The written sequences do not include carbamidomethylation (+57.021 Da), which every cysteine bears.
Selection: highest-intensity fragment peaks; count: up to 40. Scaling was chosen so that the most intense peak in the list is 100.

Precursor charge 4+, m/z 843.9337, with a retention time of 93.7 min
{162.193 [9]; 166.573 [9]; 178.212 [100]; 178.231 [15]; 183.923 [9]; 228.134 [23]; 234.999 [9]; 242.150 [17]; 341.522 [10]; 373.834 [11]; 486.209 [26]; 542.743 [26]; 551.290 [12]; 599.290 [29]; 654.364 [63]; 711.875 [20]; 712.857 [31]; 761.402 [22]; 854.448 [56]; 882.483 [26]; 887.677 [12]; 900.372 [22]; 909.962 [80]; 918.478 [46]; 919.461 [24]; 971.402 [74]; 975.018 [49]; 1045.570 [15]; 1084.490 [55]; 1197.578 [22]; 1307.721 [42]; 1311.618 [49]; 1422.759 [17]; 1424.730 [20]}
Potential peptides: {"[-17.0265]-QTNHCYIAILNIIQGEVDPTQVHK[+114.0429]SLQR": "90%"}
Mods: cyclisation to pyroglutamate on the N-terminus and a diglycine remnant of ubiquitin on K24; Formula: C146H234N44O46S; Monoisotopic mass: 3371.7045 Da; Precursor mass error: +0.4 ppm; Share of listed intensity explained: 76%; Backbone bonds with an ion: 12 of 27; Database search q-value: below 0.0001; Observed mass: 3371.706 Da; Stretches of unproven order: Q1-I7, G15-E16, P19-V22, H23-R28
Labelled peaks: 882.483 y6, 1307.721 y10, 654.364 y10++, 1422.759 y11, 711.875 y11++, 761.402 y12++, 854.448 y14++, 918.478 y15++, 975.018 y16++, 900.372 b7, 971.402 b8, 486.209 b8++, 1084.490 b9, 542.743 b9++, 1197.578 b10, 599.290 b10++, 1311.618 b11, 712.857 b12++, 909.962 y15-NH3++, 228.134 internal LN, 242.150 internal IQ

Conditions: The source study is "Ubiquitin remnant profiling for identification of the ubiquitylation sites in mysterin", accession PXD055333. Derived from Homo sapiens. Recorded for this sample: strain: HEK293T; material: cells; genotype: mysterin RING finger and ATPase mutant (H4014N/K2426A/K2775A) overexpression; extract: K-ε-GG ubiquitin remnant peptide enrichment. Digested with trypsin. Fragmentation was carried out by HCD, with Orbitrap Fusion Lumos as the instrument.